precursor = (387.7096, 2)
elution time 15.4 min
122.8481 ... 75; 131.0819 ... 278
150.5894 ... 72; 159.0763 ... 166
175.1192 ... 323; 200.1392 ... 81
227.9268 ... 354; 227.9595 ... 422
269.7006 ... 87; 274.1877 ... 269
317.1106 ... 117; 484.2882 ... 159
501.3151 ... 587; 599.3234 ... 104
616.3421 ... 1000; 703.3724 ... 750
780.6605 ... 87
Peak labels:
175.12: y1 +R
274.19: y2 +V
501.32: y4 +NL
616.34: y5 +D
703.37: y6 +S
159.08: b2 +AS
484.29: y4-NH3
131.08: a2
317.11: int(SDN)
Top candidate: ASDNLVR [0.99]
Theoretical neutral mass: 773.4032 Da | Intensity explained: 74% | Bonds covered: 5 of 6

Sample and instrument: Species listed for the study: Mus musculus and Heterocephalus glaber. Experimental condition: extract: in-gel tryptic digest. Cleaved with trypsin. Instrument: Orbitrap Exploris 480; fragmentation: HCD.